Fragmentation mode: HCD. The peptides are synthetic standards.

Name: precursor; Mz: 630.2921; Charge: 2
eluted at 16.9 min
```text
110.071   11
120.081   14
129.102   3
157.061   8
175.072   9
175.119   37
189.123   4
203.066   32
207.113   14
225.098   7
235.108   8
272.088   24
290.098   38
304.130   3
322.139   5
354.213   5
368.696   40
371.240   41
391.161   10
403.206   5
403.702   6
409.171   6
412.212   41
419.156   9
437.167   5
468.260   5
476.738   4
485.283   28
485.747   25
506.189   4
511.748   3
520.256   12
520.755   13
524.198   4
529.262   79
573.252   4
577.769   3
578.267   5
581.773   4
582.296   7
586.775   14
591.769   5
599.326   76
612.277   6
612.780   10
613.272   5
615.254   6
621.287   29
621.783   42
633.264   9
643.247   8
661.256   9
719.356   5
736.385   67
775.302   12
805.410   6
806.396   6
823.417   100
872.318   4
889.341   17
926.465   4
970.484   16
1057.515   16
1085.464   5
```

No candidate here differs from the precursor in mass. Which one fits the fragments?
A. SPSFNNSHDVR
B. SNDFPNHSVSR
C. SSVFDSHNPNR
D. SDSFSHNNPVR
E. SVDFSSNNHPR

D, i.e. SDSFSHNNPVR. Matched b and y ions per candidate: 3 for A, 3 for B, 4 for C, 21 for D and 3 for E.

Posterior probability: 99%
Explained peaks:
mz,ion
110.071,imm(H)
120.081,imm(F)
175.072,a2
175.119,y1
203.066,b2
207.113,int SF-CO
225.098,int SH
235.108,int SF
272.088,b3-H2O
290.098,b3
304.130,int SFS-H2O
322.139,int SFS
354.213,y3-NH3
368.696,y6(2+)
371.240,y3
403.206,y7-H2O(2+)
403.702,y7-NH3(2+)
409.171,a4
412.212,y7(2+)
419.156,b4-H2O
437.167,b4
468.260,y4-NH3
476.738,y8-H2O(2+)
485.283,y4
485.747,y8(2+)
506.189,b5-H2O
520.256,y9-H2O(2+)
520.755,y9-H2O(2+) iso1
524.198,b5
529.262,y9(2+)
577.769,y10-H2O(2+)
578.267,y10-NH3(2+)
582.296,y5-NH3
586.775,y10(2+)
599.326,y5
621.287,precursor-H2O(2+)
621.783,precursor-NH3(2+)
633.264,a6
643.247,b6-H2O
661.256,b6
719.356,y6-NH3
736.385,y6
775.302,b7
805.410,y7-H2O
806.396,y7-NH3
823.417,y7
872.318,b8-NH3
889.341,b8
970.484,y8
1057.515,y9
1085.464,b10